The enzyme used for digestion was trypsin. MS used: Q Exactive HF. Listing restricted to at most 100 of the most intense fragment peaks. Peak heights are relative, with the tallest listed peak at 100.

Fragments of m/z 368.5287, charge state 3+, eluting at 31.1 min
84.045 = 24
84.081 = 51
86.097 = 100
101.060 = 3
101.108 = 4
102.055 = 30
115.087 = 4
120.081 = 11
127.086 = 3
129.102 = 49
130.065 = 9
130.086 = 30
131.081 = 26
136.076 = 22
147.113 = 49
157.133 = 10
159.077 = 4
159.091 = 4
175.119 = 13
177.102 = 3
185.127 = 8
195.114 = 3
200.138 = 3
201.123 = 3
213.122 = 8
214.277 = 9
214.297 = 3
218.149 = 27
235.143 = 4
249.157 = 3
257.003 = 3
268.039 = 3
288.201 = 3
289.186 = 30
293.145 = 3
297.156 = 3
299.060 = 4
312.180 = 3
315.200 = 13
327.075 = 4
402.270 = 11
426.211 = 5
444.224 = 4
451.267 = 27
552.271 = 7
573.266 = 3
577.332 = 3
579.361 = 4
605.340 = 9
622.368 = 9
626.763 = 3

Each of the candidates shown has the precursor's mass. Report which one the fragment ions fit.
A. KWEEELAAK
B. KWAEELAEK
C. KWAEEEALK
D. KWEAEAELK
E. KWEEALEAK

Pick A, KWEEELAAK.

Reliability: almost certain, 99%
Peak labels:
mz,ion
84.045,Imm-E-H2O
84.081,Imm-K-NH3
86.097,Imm-L/I
101.108,a1
102.055,Imm-E
129.102,y1-H2O
130.086,y1-NH3
147.113,y1
157.133,int. LA-CO
159.091,Imm-W
185.127,int. LA
200.138,y2-H2O
201.123,y2-NH3
218.149,y2
289.186,y3
402.270,y4
426.211,b3-H2O
444.224,b3
573.266,b4